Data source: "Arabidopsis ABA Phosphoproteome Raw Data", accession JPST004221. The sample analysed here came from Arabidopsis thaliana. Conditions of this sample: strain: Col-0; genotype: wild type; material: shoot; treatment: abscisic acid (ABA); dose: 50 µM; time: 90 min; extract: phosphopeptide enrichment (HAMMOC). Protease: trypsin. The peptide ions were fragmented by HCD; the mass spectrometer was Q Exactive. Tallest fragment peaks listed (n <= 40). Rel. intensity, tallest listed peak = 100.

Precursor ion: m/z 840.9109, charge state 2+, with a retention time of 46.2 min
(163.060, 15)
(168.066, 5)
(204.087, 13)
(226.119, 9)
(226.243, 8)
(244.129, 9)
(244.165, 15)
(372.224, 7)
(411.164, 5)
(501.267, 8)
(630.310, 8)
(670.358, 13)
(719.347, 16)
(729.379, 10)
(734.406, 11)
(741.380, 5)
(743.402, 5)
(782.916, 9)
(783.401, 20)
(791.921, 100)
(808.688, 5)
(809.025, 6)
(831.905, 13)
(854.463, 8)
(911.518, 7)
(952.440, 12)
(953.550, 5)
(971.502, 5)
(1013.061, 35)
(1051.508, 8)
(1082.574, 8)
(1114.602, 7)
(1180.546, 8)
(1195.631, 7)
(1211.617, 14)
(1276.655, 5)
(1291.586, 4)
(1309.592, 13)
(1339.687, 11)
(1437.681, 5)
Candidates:
1) DKKEEVIEEVAS[Phospho]PK | 99%
PTMs: phosphorylation on S12; Precursor mass error: +3.2 ppm; Bonds covered: 9 of 13; Precursor neutral mass: 1679.807 Da
What each peak is: b2-H2O+ 226.119, b2+ 244.129, y2+ 244.165, b3+ 372.224, y3+ 411.164, b4+ 501.267, b5+ 630.310, y12-H3PO4++ 670.358, y12++ 719.347, b6+ 729.379, y13-H3PO4++ 734.406, y7-H3PO4+ 741.380, y13++ 783.401, precursor-H3PO4++ 791.921, precursor-H2O++ 831.905, y8-H3PO4+ 854.463, y8+ 952.440, b8+ 971.502, y9+ 1051.508, y10-H3PO4+ 1082.574, y10+ 1180.546, y11-H3PO4+ 1211.617, y11-H2O+ 1291.586, y11+ 1309.592, y12+ 1437.681